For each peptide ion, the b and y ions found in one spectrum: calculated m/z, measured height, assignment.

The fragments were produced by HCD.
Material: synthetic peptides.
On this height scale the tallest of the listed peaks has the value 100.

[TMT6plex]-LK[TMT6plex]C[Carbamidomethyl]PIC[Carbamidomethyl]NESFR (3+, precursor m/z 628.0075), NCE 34
175.119|70.0 y1
322.187|9.0 y2
343.254|23.0 b1
350.760|33.0 b2^2+
409.219|54.0 y3
430.775|100.0 b3^2+
479.301|17.0 b4^2+
511.740|4.0 y8^2+
535.843|80.0 b5^2+
538.262|6.0 y4
591.755|2.0 y9^2+
615.859|36.0 b6^2+
652.305|19.0 y5
672.880|39.0 b7^2+
700.512|5.0 b2
737.402|66.0 b8^2+
770.384|37.0 y10^2+
780.918|42.0 b9^2+
812.336|45.0 y6
854.452|22.0 b10^2+
860.543|3.0 b3
925.420|8.0 y7
1022.472|36.0 y8
1182.503|11.0 y9

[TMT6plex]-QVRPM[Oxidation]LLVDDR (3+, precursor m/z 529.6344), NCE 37
175.119|81.0 y1
290.146|100.0 y2
307.203|12.0 b3^2+
358.229|11.0 b1
405.173|6.0 y3
429.247|3.0 b5^2+
457.297|6.0 b2
485.789|3.0 b6^2+
487.752|2.0 y8^2+
504.241|13.0 y4
542.331|7.0 b7^2+
591.865|3.0 b8^2+
613.398|5.0 b3
649.379|30.0 b9^2+
706.892|14.0 b10^2+
730.409|10.0 y6

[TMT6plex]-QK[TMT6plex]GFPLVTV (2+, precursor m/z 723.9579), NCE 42
118.086|1.0 y1
219.134|9.0 y2
358.229|8.0 b1
460.292|100.0 b4^2+
508.818|22.0 b5^2+
565.360|38.0 b6^2+
614.895|5.0 b7^2+
715.487|3.0 b2
772.508|7.0 b3
919.577|9.0 b4
1129.713|3.0 b6

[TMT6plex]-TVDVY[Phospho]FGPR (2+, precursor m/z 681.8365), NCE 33
175.119|19.0 y1
272.172|42.0 y2
329.193|13.0 y3
331.218|34.0 b1
430.286|27.0 b2
476.262|7.0 y4
545.313|100.0 b3
644.382|23.0 b4
719.291|9.0 y5
818.360|81.0 y6
887.411|24.0 b5
933.387|25.0 y7
1032.455|20.0 y8
1034.480|18.0 b6
1091.501|31.0 b7
1188.554|10.0 b8

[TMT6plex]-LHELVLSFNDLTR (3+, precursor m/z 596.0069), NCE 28
175.119|2.0 y1
240.660|4.0 b2^2+
276.167|2.0 y2
305.182|47.0 b3^2+
343.254|2.0 b1
361.724|100.0 b4^2+
383.198|3.0 y6^2+
389.251|5.0 y3
411.258|65.0 b5^2+
426.714|2.0 y7^2+
467.800|12.0 b6^2+
480.313|8.0 b2
483.256|3.0 y8^2+
504.278|5.0 y4
511.316|6.0 b7^2+
609.356|21.0 b3
618.321|17.0 y5
699.385|1.0 b10^2+
722.440|19.0 b4
765.389|20.0 y6
821.508|16.0 b5
852.421|54.0 y7
934.592|3.0 b6
965.505|40.0 y8
1064.573|11.0 y9
1177.658|2.0 y10

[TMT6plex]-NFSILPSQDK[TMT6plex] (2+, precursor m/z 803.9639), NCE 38
344.213|65.0 b1
376.276|100.0 y1
402.227|2.0 y5^2+
491.282|39.0 b2
578.314|77.0 b3
619.361|8.0 y3
691.398|51.0 b4
706.393|8.0 y4
803.446|75.0 y5
804.482|81.0 b5
916.530|16.0 y6
988.567|1.0 b7
1029.614|3.0 y7
1116.646|5.0 y8
1231.652|3.0 b9
1263.715|2.0 y9

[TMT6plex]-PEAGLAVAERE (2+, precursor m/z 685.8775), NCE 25
304.162|54.5 y2
456.266|63.6 b2
504.241|9.1 y4
527.303|27.3 b3
584.324|9.1 b4
612.351|100.0 b10^2+
674.347|9.1 y6
697.408|27.3 b5
768.445|18.2 b6
844.452|9.1 y8
867.514|27.3 b7
915.489|45.5 y9
938.551|9.1 b8
1067.593|27.3 b9

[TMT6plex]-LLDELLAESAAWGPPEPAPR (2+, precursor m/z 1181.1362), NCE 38
175.119|5.0 y1
272.172|15.0 y2
343.209|4.0 y3
343.254|60.0 b1
440.262|83.0 y4
456.338|30.0 b2
571.365|100.0 b3
700.408|74.0 b4
763.410|28.0 y7
813.492|64.0 b5
820.431|26.0 y8
926.576|40.0 b6
997.613|23.0 b7
1006.510|16.0 y9
1077.548|11.0 y10
1126.656|18.0 b8
1148.585|10.0 y11
1213.688|7.0 b9
1235.617|27.0 y12
1355.762|13.0 b11
1364.659|15.0 y13
1435.696|31.0 y14
1548.781|14.0 y15
1661.865|10.0 y16
1790.907|8.0 y17

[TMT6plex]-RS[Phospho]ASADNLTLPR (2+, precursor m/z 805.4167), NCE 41
175.119|100.0 y1
272.172|88.0 y2
385.256|17.0 y3
386.271|35.0 b1
449.205|16.0 b6^2+
486.303|9.0 y4
506.227|16.0 b7^2+
713.430|72.0 y6
1057.564|19.0 y10

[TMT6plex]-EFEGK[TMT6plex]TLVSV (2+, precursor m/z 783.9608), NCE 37
205.118|6.0 y2
359.213|40.0 b1
506.281|14.0 b2
525.305|20.0 b5^2+
575.829|66.0 b6^2+
632.371|100.0 b7^2+
635.324|25.0 b3
681.905|68.0 b8^2+
692.345|7.0 b4
725.421|24.0 b9^2+
875.576|2.0 y6
932.598|12.0 y7
1049.603|2.0 b5
1061.640|6.0 y8
1150.651|2.0 b6
1208.709|13.0 y9

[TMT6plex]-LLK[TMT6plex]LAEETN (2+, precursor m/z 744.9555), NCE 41
133.061|23.0 y1
234.108|13.0 y2
343.254|96.0 b1
456.338|59.0 b2
463.844|63.0 b4^2+
499.362|69.0 b5^2+
563.884|100.0 b6^2+
628.405|80.0 b7^2+
678.929|20.0 b8^2+
813.596|27.0 b3
926.680|14.0 b4
997.717|13.0 b5
1033.573|13.0 y7
1126.760|11.0 b6
1146.657|13.0 y8
1255.803|3.0 b7

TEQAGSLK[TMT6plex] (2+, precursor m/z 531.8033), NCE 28
231.098|27.0 b2
359.156|48.0 b3
376.276|82.0 y1
416.758|38.0 y6^2+
430.193|25.0 b4
489.360|42.0 y2
576.392|28.0 y3
633.413|100.0 y4
704.450|75.0 y5
832.509|12.0 y6

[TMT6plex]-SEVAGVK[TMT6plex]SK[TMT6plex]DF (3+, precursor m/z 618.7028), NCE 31
317.202|30.8 b1
446.245|76.9 b2
541.834|53.8 y5^2+
545.313|69.2 b3
565.353|76.9 b7^2+
591.368|15.4 y6^2+
608.869|23.1 b8^2+
616.350|53.8 b4
619.879|69.2 y7^2+
638.371|15.4 y3
655.398|100.0 y8^2+
673.372|46.2 b5
704.932|92.3 y9^2+
725.403|69.2 y4
769.453|76.9 y10^2+
772.440|38.5 b6
1082.661|30.8 y5

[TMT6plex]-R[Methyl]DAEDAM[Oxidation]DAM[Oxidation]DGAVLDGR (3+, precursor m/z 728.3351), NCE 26
232.140|100.0 y2
258.161|19.0 b2^2+
347.167|9.0 y3
358.200|8.0 b4^2+
415.714|87.0 b5^2+
451.232|10.0 b6^2+
460.251|24.0 y4
475.224|8.0 y9^2+
524.750|22.0 b7^2+
559.320|14.0 y5
582.264|90.0 b8^2+
617.782|45.0 b9^2+
630.357|9.0 y6
641.774|4.0 y12^2+
687.378|49.0 y7
691.300|29.0 b10^2+
748.813|58.0 b11^2+
777.324|8.0 b12^2+
802.405|32.0 y8
812.843|18.0 b13^2+
862.377|21.0 b14^2+
901.458|5.0 b6
918.919|7.0 b15^2+
949.441|20.0 y9
976.432|71.0 b16^2+
1004.943|5.0 b17^2+
1020.478|27.0 y10
1135.505|7.0 y11
1163.520|4.0 b8
1353.577|13.0 y13